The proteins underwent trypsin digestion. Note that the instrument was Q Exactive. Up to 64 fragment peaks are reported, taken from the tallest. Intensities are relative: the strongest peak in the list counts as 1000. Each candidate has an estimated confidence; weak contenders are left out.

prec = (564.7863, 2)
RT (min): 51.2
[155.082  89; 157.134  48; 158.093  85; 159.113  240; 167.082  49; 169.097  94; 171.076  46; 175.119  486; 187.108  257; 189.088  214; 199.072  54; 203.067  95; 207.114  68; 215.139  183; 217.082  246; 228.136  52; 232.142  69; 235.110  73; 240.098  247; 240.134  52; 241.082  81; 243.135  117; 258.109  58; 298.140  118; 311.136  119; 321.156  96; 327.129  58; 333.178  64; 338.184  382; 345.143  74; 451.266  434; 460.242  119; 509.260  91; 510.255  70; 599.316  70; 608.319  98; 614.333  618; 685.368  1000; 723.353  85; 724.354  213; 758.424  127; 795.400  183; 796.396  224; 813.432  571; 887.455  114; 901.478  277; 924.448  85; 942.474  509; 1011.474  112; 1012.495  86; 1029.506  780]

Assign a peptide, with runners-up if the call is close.
1. VSEQAYLYR | very high

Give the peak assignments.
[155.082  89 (n/a); 157.134  48 (n/a); 158.093  85 (y1-17); 159.113  240 (a2); 167.082  49 (n/a); 169.097  94 (b2-18); 171.076  46 (n/a); 175.119  486 (y1); 187.108  257 (b2); 189.088  214 (internal SE-28); 199.072  54 (internal SE-18); 203.067  95 (n/a); 207.114  68 (internal AY-28); 215.139  183 (n/a); 217.082  246 (internal SE); 228.136  52 (n/a); 232.142  69 (n/a); 235.110  73 (internal AY); 240.098  247 (internal EQ-18); 240.134  52 (n/a); 241.082  81 (n/a); 243.135  117 (n/a); 258.109  58 (internal EQ); 298.140  118 (b3-18); 311.136  119 (n/a); 321.156  96 (y2-17); 327.129  58 (internal SEQ-18); 333.178  64 (n/a); 338.184  382 (y2); 345.143  74 (internal SEQ); 451.266  434 (y3); 460.242  119 (n/a); 509.260  91 (n/a); 510.255  70 (n/a); 599.316  70 (n/a); 608.319  98 (n/a); 614.333  618 (y4); 685.368  1000 (y5); 723.353  85 (n/a); 724.354  213 (n/a); 758.424  127 (n/a); 795.400  183 (n/a); 796.396  224 (y6-17); 813.432  571 (y6); 887.455  114 (n/a); 901.478  277 (n/a); 924.448  85 (n/a); 942.474  509 (y7); 1011.474  112 (n/a); 1012.495  86 (n/a); 1029.506  780 (y8)]

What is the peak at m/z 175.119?
Ion: y1. m/z: 175.119. Corresponds to the last residue (R), charge 1+.